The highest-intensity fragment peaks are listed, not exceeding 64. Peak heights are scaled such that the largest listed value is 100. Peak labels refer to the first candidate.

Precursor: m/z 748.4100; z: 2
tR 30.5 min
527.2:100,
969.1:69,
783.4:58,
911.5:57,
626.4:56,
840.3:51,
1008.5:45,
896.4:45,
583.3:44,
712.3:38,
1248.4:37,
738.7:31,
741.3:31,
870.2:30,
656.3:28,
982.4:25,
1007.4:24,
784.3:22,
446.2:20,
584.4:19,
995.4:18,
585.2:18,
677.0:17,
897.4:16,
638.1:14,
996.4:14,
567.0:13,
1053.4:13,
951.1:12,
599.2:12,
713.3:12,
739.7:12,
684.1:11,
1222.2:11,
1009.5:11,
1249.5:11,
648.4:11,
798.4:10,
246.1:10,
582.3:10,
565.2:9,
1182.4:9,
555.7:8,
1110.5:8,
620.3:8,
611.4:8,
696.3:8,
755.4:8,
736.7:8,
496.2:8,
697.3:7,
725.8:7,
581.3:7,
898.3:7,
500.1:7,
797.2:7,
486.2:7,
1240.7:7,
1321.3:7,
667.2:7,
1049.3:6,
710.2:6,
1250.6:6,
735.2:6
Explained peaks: y5 (527.2), y6 (626.4), y7 (741.3), y8 (840.3), y9 (911.5), y10 (982.4), y11 (1053.4), y14^2 (684.1), b7 (656.3), b8 (755.4), b9 (870.2), b5-H2O (496.2), b6-H2O (567.0), b7-H2O (638.1), a5 (486.2)
Candidate peptides:
  EELAAAAVDVPGVVR [0.99]
Calculated monoisotopic mass: 1494.8042 Da
Intensity explained: 36%
Bonds covered: 8 of 14
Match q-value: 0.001
Species: Halobacterium salinarum
Neutral mass: 1494.805 Da
Residues whose order the peaks leave open: E2-A4, P11-R15

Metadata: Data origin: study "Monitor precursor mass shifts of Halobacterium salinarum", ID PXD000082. The study's record names Halobacterium salinarum and Homo sapiens. Cells lysed; gas vesicles removed by flotation and ultracentrifugation (GV-depleted lysate); proteins trypsin-digested, C18 spin-column cleanup; LC-MS/MS on LTQ-Orbitrap XL, SEQUEST search. Sample details: strain: NRC-1; material: gas vesicle-depleted cell lysate; medium: complex Halobacterium medium with trace metals (CM+). The peptides result from digestion with trypsin. Which fragmentation method? CID. Expect fragment mass errors of up to 0.5 m/z.